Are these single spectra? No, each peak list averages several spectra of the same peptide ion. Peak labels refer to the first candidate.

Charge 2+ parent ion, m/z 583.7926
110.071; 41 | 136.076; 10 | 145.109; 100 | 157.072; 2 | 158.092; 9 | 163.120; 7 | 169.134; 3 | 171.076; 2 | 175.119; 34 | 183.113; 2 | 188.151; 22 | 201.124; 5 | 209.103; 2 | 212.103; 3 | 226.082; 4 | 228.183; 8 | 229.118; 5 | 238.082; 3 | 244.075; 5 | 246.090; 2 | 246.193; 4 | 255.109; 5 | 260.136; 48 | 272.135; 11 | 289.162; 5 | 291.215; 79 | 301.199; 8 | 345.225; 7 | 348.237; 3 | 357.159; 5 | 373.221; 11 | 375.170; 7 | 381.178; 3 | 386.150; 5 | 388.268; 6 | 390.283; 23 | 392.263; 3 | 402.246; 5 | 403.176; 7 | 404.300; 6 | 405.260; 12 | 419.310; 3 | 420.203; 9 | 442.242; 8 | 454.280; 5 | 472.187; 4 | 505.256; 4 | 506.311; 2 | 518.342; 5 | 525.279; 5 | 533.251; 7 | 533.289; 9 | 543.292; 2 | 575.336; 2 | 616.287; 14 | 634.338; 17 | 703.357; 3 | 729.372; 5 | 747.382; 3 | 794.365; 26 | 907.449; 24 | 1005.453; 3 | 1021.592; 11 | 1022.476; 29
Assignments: 175.119 (y1 +R), 289.162 (y2 +N), 420.203 (y3 +M), 533.289 (y4 +I), 634.338 (y5 +T), 794.365 (y6 +C(cam)), 907.449 (y7 +I), 260.136 (b1 +(itraq4)-D), 373.221 (b2 +I), 533.251 (b3 +C(cam)), 747.382 (b5 +TI), 158.092 (y1-NH3), 272.135 (y2-NH3), 403.176 (y3-NH3), 616.287 (b4-H2O), 729.372 (b5-H2O), 345.225 (a2), 505.256 (a3), 357.159 (int IC(cam)T-H2O), 375.170 (int IC(cam)T), 145.109 (cleaved tag)
Match: (itraq4)-DIC(cam)TIMNR
Estimated probability: 99%
Mods: an iTRAQ 4-plex tag on the N-terminus and carbamidomethylation on C3
Intensity explained: 49%
Bond coverage: 7 of 7

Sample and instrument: The sample was sourced from Plasmodium falciparum. Fragment ions were generated by HCD.